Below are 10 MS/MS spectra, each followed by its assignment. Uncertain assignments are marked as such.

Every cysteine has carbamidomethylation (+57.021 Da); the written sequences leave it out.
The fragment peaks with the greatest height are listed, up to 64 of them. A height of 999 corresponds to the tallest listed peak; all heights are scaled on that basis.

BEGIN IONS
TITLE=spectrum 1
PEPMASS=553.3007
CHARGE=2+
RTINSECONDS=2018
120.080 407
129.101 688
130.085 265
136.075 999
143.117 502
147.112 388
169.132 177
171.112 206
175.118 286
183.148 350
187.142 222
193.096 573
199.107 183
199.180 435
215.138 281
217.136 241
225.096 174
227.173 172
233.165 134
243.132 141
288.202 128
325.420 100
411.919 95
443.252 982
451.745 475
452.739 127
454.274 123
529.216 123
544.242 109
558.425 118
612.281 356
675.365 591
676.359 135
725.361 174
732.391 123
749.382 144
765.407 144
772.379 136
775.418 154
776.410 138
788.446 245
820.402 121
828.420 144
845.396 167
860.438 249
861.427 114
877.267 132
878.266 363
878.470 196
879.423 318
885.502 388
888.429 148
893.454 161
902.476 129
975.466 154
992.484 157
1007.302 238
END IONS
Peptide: none found

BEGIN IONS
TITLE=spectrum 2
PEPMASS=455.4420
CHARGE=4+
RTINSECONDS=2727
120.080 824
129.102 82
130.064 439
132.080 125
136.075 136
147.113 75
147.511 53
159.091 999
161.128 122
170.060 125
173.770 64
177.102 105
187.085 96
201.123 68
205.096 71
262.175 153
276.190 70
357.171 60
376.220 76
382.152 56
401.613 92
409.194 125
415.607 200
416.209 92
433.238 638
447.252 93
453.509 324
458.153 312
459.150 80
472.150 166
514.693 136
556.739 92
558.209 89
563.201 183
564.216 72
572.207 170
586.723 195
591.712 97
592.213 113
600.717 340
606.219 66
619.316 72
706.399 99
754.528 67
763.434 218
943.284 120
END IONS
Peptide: unidentified

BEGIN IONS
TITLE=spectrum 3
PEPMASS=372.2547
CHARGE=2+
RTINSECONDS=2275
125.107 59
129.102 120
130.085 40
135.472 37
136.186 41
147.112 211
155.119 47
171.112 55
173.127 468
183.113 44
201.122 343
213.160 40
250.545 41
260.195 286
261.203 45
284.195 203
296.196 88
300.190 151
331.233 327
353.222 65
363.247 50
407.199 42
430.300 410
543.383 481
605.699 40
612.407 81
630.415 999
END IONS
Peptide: LSIVALK (0.98)
Backbone bonds with an ion: 6 of 6
Identified fragments:
129.102,y1-H2O
130.085,y1-NH3
147.112,y1
171.112,internal-VA
173.127,a2
183.113,b2-H2O
201.122,b2
213.160,internal-IV
260.195,y2
284.195,internal-IVA
296.196,b3-H2O
300.190,internal-SIV
331.233,y3
363.247,prec-H2O^2
430.300,y4
543.383,y5
612.407,y6-H2O
630.415,y6

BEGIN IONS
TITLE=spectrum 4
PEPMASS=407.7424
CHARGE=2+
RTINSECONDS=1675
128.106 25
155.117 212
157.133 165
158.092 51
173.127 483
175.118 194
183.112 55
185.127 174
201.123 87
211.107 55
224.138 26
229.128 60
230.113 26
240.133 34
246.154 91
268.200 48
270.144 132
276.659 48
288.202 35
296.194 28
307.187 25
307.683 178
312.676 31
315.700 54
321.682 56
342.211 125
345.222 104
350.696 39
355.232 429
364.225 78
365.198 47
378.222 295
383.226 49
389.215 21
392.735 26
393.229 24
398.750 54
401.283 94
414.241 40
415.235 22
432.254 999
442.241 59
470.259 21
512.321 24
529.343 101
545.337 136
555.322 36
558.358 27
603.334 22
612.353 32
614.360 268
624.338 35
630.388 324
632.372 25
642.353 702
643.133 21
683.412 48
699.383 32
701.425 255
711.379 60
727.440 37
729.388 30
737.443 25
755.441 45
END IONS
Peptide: no reliable match

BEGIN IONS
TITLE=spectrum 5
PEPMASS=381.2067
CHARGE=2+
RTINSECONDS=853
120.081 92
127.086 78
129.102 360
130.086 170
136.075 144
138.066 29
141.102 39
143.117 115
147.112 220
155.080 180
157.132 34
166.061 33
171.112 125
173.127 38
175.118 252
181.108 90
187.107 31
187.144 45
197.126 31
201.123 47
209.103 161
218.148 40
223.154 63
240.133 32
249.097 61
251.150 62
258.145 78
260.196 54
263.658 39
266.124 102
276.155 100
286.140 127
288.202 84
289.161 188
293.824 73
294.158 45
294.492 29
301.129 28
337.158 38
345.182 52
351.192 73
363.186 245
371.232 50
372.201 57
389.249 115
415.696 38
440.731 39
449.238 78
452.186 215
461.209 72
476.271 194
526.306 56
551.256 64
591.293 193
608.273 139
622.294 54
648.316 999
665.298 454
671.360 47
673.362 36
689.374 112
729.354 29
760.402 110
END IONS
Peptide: LGDISEK (0.95)
Backbone bonds with an ion: 6 of 6
Identified fragments:
129.102,y1-H2O
130.086,y1-NH3
143.117,a2
147.112,y1
171.112,b2
258.145,a3
276.155,y2
286.140,b3
363.186,y3
372.201,prec-H2O^2
476.271,y4
591.293,y5
648.316,y6

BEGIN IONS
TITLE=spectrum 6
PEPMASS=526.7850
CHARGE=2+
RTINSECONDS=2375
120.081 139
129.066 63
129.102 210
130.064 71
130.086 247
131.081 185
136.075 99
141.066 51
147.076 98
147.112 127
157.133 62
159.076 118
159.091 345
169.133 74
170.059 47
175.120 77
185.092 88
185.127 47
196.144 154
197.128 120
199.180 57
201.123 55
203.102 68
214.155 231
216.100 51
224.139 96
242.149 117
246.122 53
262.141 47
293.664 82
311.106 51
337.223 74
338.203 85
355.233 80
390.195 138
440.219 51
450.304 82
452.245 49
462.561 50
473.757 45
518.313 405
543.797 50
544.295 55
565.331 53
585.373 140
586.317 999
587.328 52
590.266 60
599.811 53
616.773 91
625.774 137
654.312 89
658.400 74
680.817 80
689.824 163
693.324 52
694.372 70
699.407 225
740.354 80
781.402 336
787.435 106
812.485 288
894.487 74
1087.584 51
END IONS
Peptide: SAISEISAFK (0.98)
Backbone bonds with an ion: 6 of 9
Identified fragments:
120.081,imm(F)
129.102,y1-H2O
130.086,y1-NH3
131.081,a2
141.066,b2-H2O
147.112,y1
159.076,b2
452.245,y4
565.331,y5
694.372,y6
781.402,y7
894.487,y8

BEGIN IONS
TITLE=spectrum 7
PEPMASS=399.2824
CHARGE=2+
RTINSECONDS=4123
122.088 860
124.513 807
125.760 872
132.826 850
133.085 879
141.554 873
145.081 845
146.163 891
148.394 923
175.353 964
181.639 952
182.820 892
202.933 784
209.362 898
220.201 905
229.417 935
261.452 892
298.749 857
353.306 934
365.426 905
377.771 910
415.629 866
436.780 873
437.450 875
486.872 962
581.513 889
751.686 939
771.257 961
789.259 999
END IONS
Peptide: unassigned

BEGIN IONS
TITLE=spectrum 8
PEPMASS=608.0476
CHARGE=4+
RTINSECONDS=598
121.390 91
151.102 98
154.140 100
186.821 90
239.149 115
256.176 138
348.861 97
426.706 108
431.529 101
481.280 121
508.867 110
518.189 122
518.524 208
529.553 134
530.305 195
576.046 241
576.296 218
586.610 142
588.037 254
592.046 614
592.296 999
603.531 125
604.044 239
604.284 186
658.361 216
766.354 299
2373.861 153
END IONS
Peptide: VRPQQPQM[+15.9949]SHM[+15.9949]GQPHQVQQR (0.60)
Identified fragments:
239.149,b2-NH3
256.176,b2
481.280,b4
530.305,y4
592.046,prec-CH4SO^4
592.296,prec-CH4SO^4 isotope
604.284,y10-NH3^2
658.361,y5

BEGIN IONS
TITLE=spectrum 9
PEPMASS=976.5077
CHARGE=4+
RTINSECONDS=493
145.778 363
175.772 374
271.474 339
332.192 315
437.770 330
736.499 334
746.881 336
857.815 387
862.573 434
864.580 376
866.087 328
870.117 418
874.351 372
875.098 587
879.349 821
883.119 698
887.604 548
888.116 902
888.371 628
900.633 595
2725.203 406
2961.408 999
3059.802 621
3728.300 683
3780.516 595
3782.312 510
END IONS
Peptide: unassigned

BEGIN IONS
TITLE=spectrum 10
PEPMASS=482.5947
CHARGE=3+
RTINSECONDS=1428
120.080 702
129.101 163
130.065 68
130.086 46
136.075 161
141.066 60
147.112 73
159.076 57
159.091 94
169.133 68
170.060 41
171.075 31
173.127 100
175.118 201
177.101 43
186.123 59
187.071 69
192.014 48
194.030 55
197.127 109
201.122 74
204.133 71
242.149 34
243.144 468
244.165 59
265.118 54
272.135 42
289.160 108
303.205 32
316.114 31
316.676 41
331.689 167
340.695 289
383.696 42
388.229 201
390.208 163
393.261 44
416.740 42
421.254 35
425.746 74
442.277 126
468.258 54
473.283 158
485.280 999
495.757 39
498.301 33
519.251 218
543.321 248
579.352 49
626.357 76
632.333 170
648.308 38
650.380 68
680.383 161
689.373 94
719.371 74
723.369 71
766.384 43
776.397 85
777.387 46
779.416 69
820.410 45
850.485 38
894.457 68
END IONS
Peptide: IRDLQTSLESQR (0.90)
Backbone bonds with an ion: 7 of 11
Identified fragments:
175.118,y1
316.676,y5^2
390.208,y3
498.301,b4
519.251,y4
626.357,b5
632.333,y5
719.371,y6
820.410,y7

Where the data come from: Sample organism: Caenorhabditis elegans. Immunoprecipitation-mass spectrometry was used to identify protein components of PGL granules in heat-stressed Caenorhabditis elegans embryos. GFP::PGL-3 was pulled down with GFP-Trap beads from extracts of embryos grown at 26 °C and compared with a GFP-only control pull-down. Embryo extracts incubated with GFP-Trap beads, washed, boiled in SDS buffer, SDS-PAGE and in-gel digestion; nanoLC (C18, 73-min gradient) on Orbitrap Exploris 480 with FAIMS Pro (CV -45/-65), DDA, label-free quantification. Conditions of this sample: material: embryos; treatment: heat stress (26 °C); extract: GFP-Trap immunoprecipitation. Digestion: trypsin. Instrument used: Orbitrap Exploris 480. Fragmentation used: HCD.